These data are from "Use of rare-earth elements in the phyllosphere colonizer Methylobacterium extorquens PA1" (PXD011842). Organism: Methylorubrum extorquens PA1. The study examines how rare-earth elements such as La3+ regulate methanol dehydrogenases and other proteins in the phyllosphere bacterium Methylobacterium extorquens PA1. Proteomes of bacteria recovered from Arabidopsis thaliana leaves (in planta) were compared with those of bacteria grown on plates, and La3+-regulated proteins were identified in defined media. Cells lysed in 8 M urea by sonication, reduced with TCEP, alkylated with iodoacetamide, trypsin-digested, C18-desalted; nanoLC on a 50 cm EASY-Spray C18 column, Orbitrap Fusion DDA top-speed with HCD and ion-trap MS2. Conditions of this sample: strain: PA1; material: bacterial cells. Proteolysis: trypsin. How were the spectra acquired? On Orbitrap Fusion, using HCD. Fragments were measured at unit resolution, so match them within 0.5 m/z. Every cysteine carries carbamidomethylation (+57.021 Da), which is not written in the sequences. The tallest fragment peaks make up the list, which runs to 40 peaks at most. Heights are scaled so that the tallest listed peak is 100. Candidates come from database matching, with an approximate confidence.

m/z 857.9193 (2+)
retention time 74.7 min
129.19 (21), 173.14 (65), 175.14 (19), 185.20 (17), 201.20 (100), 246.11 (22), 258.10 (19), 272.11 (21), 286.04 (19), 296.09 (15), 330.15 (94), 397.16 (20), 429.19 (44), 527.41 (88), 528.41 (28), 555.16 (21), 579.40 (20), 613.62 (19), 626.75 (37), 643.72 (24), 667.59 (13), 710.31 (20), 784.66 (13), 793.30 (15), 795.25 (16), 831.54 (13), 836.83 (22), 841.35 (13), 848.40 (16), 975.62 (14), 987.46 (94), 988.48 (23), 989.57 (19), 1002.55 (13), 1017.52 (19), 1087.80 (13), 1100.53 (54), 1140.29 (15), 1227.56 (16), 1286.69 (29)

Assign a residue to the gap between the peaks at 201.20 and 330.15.
Gap of 128.95 observed, consistent with residue mass 129.04 for glutamate (E).

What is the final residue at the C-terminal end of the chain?
Residue: arginine (R).

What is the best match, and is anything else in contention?
TVEVWLDDDDPALAR, 0.99

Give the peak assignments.
a2 173.14, y1 175.14, b2 201.20, y2 246.11, b3 330.15, b4 429.19, y5 527.41, y5 13C 528.41, y11++ 643.72, b6-H2O 710.31, y9 987.46, y9 13C 988.48, y10 1100.53, y11 1286.69

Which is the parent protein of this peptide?
Putative transcriptional regulator, TetR family (KEC54_21235, A0A1P8QQF8), residues 181 to 195.

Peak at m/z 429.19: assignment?
m/z 429.19 represents b4, namely the first 4 residues (TVEV), charge 1+.

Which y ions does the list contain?
y1, y2, y5, y9, y10 and y11.

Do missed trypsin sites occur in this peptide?
No missed cleavages.